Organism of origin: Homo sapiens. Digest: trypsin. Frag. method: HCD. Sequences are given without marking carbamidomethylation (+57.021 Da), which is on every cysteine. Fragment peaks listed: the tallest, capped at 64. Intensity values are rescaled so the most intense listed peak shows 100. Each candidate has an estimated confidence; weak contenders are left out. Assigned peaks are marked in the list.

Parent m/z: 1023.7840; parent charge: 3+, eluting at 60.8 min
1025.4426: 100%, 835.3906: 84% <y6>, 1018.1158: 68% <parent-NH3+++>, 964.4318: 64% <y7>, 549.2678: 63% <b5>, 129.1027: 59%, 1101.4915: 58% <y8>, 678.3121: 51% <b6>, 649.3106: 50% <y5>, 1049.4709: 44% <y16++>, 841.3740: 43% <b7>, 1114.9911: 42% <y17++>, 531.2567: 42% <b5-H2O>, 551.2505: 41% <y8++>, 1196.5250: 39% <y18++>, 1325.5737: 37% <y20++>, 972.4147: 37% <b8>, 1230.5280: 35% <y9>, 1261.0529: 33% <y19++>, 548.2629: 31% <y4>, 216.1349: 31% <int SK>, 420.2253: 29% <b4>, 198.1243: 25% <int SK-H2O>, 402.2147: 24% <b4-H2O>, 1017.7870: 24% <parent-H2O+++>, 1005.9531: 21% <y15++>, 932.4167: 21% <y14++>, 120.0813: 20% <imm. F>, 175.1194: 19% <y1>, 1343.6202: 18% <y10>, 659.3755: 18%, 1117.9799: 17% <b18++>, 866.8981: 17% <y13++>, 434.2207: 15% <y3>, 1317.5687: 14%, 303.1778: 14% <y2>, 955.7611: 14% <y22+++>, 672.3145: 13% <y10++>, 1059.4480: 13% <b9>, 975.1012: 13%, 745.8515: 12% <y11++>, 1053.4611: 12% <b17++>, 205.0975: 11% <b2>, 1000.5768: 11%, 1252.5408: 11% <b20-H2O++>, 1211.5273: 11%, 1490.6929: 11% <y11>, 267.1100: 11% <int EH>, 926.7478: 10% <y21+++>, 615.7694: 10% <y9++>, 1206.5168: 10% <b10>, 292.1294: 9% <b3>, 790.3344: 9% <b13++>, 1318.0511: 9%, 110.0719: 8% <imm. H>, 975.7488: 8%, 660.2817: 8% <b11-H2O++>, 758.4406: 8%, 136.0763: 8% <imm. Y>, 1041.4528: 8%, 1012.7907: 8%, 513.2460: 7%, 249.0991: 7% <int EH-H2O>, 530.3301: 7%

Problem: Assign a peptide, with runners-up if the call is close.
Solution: FGSKEEYMSFMNQFLEHEWTNMQR
Match confidence: near certain
Could also be: none found